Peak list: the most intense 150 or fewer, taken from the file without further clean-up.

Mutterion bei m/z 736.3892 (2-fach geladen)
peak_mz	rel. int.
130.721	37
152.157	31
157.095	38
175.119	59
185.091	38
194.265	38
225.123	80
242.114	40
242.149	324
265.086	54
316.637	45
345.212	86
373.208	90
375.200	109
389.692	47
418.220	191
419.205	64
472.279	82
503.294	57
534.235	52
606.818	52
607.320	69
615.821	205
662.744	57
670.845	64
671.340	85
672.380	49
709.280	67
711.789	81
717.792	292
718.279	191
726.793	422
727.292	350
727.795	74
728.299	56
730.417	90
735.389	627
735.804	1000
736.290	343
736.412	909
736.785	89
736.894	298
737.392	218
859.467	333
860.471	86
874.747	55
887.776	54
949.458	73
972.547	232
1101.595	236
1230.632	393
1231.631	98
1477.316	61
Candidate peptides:
1. LQQ(deam)EIENLKAER, almost certain
Mods: deamidation on Q3
Elemental formula: C62H106N18O23
Monoisotopic mass: 1470.7678 Da
Precursor mass error: -2.7 ppm
Share of listed intensity explained: 29%
Protein: Coiled-coil domain-containing protein 93 (CCDC93, Q567U6)
Position in protein: 414-425
Species: Homo sapiens
Observed mass: 1470.764 Da
Fragment ions: 175.119 y1, 375.200 y3, 503.294 y4, 730.417 y6, 859.467 y7, 972.547 y8, 1101.595 y9, 1230.632 y10, 615.821 y10++, 242.149 b2, 606.818 y10-H2O++, 670.845 y11-H2O++, 671.340 y11-NH3++, 225.123 b2-NH3, 607.320 y10-H2O++ isotope, 860.471 y7 isotope, 1231.631 y10 isotope

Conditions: Organism(s): Homo sapiens. Proteins were subjected to digestion with trypsin. The technique used to fragment the peptides was HCD.